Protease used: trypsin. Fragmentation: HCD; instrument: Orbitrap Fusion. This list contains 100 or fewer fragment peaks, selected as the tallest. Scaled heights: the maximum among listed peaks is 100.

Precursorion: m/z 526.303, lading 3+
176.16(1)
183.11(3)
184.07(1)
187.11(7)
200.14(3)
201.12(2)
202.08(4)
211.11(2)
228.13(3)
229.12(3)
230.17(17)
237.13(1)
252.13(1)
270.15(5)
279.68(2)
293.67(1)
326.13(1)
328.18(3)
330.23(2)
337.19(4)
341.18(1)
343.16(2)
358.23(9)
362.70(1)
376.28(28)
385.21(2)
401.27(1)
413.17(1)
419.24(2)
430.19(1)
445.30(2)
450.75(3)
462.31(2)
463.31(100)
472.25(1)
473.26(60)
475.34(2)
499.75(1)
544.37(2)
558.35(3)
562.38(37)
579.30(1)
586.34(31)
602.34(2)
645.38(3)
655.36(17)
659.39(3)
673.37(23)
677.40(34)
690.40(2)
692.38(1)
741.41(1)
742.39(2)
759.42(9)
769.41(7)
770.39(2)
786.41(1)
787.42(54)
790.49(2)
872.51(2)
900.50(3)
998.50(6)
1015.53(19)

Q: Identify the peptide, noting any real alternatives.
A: (+229.16)-QDLSNLDVSK(+229.16)
Estimated confidence: very high
Alternative assignments: none

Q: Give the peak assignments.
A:
376.28: y1
463.31: y2
562.38: y3
677.40: y4
790.49: y5
358.23: b1
473.26: b2
586.34: b3
673.37: b4
787.42: b5
900.50: b6
1015.53: b7
445.30: y2-H2O
544.37: y3-H2O
659.39: y4-H2O
655.36: b4-H2O
769.41: b5-H2O
770.39: b5-NH3
998.50: b7-NH3
330.23: a1
558.35: a3
645.38: a4
759.42: a5
872.51: a6
183.11: int. LS-H2O
184.07: int. SN-H2O
187.11: int. VS
200.14: int. NL-CO
201.12: int. LS
202.08: int. SN
228.13: int. NL
229.12: int. DL
328.18: int. LDV
343.16: int. NLD
430.19: int. DLSN
230.17: intact tag

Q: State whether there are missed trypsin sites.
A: The peptide contains none.